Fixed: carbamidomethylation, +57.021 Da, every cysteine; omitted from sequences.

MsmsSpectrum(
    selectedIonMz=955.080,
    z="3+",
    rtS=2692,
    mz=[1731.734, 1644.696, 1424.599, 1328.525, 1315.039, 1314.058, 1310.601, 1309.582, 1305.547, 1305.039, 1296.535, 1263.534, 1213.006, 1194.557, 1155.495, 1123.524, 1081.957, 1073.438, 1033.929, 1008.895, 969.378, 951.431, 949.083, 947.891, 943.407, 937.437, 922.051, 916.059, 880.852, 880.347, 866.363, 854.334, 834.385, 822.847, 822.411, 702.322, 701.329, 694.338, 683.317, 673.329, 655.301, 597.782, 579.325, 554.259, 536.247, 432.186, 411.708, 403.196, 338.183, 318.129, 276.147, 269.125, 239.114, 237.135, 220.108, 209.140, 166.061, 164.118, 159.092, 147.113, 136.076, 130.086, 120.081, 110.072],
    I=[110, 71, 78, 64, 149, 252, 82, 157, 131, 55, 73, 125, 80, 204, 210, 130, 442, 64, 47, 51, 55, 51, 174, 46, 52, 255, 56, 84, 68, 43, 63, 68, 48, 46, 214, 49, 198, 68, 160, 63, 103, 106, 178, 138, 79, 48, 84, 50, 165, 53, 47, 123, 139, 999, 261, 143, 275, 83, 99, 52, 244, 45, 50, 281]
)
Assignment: VHTTDFPGNYSGYDDAWDQDRFEK (99%)
PTMs: none
Elemental formula: C127H171N33O44
Calculated mass: 2862.2158 Da
Explained intensity: 80%
Protein: DNA-directed RNA polymerases I and III subunit RPAC1 (POLR1C, O15160)
Taxon: Homo sapiens
Precursor neutral mass: 2862.218 Da
Stretches of unproven order: P7-N9, G12-Y13, Q19-D20, R21-E23
Peak labels: 147.11 -> y1, 579.33 -> y4, 822.41 -> y6, 411.71 -> y6++, 937.44 -> y7, 1123.52 -> y8, 1194.56 -> y9, 597.78 -> y9++, 1309.58 -> y10, 655.30 -> y10++, 1424.60 -> y11, 1644.70 -> y13, 822.85 -> y13++, 1731.73 -> y14, 866.36 -> y14++, 947.89 -> y15++, 1081.96 -> y18++, 1155.50 -> y19++, 1213.01 -> y20++, 1263.53 -> y21++, 1314.06 -> y22++, 922.05 -> y23+++, 237.14 -> b2, 338.18 -> b3, 554.26 -> b5, 701.33 -> b6, 130.09 -> y1-NH3, 403.20 -> y6-NH3++, 1073.44 -> y18-NH3++, 1305.04 -> y22-H2O++, 1305.55 -> y22-NH3++, 536.25 -> b5-H2O, 683.32 -> b6-H2O, 951.43 -> b9-H2O, 209.14 -> a2, 673.33 -> a6, 949.08 -> prec-H2O+++, 239.11 -> HT internal, 269.13 -> PGN internal, 318.13 -> TTD internal, 432.19 -> PGNY internal, 110.07 -> imm(H), 120.08 -> imm(F), 136.08 -> imm(Y), 159.09 -> imm(W)

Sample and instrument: The origin of the sample is Homo sapiens. Fragmentation method: HCD.